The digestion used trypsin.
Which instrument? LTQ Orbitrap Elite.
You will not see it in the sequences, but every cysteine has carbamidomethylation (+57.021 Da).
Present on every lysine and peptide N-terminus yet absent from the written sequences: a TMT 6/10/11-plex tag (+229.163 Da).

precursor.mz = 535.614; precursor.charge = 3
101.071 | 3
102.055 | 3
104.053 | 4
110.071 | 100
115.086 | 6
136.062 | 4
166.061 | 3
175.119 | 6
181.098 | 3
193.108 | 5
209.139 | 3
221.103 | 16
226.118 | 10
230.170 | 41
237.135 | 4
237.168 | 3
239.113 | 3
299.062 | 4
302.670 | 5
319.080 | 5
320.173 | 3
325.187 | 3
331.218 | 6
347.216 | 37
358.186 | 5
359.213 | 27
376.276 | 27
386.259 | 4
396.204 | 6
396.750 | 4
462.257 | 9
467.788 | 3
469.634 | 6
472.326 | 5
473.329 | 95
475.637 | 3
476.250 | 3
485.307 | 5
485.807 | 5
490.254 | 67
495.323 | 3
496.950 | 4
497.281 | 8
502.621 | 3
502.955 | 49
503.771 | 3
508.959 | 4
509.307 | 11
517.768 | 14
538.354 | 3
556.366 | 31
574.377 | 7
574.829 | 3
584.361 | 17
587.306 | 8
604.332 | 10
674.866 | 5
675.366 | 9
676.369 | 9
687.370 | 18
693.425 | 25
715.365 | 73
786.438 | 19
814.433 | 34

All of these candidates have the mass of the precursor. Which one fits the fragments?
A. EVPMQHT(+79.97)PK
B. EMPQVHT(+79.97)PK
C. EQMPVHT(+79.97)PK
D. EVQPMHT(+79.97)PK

The answer is B. b and y ions that find a matching peak: 7 for A, 10 for B, 8 for C and 7 for D.

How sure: 0.99
Identified fragments:
376.276: y1
473.329: y2
237.168: y2++
396.204: y4++
359.213: b1
490.254: b2
587.306: b3
715.365: b4
814.433: b5
476.250: b6++
556.366: y3-H3PO4
693.425: y4-H3PO4
347.216: y4-H3PO4++
396.750: y5-H3PO4++
509.307: y7-H3PO4++
574.829: y8-H3PO4++
517.768: b7-H3PO4++
331.218: a1
462.257: a2
687.370: a4
786.438: a5
502.955: precursor-H3PO4+++
209.139: internal VH-CO
226.118: internal PQ
237.135: internal VH
319.080: internal HT(+79.97)
325.187: internal PQV
101.071: imm(Q)
102.055: imm(E)
104.053: imm(M)
110.071: imm(H)
230.170: whole tag